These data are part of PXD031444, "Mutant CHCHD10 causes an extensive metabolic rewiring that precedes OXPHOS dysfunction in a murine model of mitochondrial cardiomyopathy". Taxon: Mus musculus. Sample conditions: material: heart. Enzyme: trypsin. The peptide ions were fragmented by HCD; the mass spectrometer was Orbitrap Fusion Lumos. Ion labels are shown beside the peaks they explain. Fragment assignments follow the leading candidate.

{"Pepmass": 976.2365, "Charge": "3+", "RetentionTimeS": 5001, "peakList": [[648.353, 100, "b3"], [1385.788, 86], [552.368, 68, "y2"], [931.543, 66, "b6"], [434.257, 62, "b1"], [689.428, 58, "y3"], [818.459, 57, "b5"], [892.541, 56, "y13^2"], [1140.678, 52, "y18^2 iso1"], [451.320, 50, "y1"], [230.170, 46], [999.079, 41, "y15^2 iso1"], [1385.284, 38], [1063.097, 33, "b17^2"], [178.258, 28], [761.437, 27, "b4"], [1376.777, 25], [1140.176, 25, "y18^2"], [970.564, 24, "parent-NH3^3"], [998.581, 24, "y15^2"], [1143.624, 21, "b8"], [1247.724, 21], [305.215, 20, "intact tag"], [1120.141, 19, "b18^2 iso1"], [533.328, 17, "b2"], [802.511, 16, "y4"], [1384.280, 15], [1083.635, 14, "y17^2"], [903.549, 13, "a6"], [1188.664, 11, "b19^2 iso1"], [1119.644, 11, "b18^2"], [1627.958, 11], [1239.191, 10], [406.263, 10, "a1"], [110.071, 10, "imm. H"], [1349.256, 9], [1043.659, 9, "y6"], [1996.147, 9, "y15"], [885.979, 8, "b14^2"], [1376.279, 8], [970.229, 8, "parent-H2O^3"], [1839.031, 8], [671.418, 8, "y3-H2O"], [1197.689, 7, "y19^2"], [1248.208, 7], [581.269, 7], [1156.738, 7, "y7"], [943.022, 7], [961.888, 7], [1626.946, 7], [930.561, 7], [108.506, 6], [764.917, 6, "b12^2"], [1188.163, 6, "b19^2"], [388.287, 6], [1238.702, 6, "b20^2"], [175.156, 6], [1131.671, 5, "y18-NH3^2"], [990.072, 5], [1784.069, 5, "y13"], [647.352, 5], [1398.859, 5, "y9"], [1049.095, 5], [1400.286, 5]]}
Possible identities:
  [+304.2071]-EVDIGIPDATGRLEILQIHTK[+304.2071] (secure)
Calculated monoisotopic mass: 2925.6785 Da
Share of listed intensity explained: 72%
Backbone bonds with an ion: 14 of 20
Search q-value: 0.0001
From protein: Transitional endoplasmic reticulum ATPase (Vcp, Q01853)
Organism: Mus musculus
Observed mass: 2925.688 Da
Order not shown by the fragments: P7-D8, A9-R12, L13-E14, L16-Q17